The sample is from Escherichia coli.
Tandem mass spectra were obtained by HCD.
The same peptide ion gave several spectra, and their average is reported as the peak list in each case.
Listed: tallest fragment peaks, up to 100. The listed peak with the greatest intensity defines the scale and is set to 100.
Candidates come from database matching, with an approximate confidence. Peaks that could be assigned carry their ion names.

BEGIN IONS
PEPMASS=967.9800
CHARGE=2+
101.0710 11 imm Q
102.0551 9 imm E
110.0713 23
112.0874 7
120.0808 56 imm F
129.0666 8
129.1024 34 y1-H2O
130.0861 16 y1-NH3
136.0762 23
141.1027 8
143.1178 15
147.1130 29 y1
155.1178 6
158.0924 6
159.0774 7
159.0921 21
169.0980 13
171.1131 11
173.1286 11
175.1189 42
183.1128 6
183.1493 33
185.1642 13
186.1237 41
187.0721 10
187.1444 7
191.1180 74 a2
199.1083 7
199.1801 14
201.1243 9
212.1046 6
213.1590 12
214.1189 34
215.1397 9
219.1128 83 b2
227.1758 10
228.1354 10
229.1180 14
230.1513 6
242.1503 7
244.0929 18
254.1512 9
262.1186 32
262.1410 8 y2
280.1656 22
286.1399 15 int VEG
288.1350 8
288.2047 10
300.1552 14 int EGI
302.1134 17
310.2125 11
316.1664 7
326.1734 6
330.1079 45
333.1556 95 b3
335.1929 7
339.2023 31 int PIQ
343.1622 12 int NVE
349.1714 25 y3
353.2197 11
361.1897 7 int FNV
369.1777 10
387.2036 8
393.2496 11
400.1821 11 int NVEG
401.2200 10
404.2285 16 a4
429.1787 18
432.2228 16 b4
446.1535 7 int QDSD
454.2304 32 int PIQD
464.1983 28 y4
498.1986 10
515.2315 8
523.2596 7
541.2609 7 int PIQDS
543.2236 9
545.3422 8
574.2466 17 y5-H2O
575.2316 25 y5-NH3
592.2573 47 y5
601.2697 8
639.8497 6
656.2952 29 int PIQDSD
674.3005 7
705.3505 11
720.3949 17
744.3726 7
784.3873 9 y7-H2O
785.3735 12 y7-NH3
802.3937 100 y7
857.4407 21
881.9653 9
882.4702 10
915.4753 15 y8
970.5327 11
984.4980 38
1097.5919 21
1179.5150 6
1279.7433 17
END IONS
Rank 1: AFNVEGIL[+15.9949]C[+57.0215]LPIQDSDK, 99%
Calculated mass: 1933.9455 Da
Intensity explained: 49%
Cleavages seen: 10 of 16
Species: Escherichia coli